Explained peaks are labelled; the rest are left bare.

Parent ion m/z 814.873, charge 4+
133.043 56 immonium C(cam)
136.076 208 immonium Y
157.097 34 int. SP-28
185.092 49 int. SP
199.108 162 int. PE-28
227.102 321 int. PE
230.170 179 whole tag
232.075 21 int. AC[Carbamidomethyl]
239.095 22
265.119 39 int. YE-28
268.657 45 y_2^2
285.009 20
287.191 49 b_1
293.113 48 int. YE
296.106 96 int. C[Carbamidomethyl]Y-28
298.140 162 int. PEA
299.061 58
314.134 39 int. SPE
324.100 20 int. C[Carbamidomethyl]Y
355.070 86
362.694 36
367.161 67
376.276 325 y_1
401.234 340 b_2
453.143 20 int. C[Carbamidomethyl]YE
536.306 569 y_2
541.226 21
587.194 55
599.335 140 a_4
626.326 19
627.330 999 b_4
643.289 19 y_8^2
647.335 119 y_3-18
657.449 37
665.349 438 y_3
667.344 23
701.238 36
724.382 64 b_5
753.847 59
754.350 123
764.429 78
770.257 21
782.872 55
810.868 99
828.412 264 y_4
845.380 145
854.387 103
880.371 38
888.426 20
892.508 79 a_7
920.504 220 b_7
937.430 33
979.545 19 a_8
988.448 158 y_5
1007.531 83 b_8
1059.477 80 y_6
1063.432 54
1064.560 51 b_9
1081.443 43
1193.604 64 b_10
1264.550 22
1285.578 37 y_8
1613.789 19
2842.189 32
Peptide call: [TMT6plex]-GNPEPPVSGEM[Oxidation]DDNSLSPEAC[Carbamidomethyl]YEC[Carbamidomethyl]K[TMT6plex] - 90%
Modifications: a TMT 6/10/11-plex tag on the N-terminus, oxidation on M11, carbamidomethylation on C21, carbamidomethylation on C24 and a TMT 6/10/11-plex tag on K25 | Monoisotopic mass: 3255.4412 Da | Matched intensity: 80% | Bonds covered: 15 of 24 | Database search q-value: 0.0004 | Neutral mass: 3255.463 Da | Residues whose order the peaks leave open: P3-E4, P6-V7, M11-S17, P18-E19

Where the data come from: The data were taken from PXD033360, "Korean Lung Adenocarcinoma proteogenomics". The sample derives from Homo sapiens. Recorded for this sample: material: lung tissue; clinical group: never-smoker lung adenocarcinoma without EGFR or ALK alteration; extract: tryptic peptides, high-pH reversed-phase fraction, global proteome; fraction: 6. Enzymatic digestion was performed using trypsin. Fragment spectra were generated by HCD and measured on Q Exactive.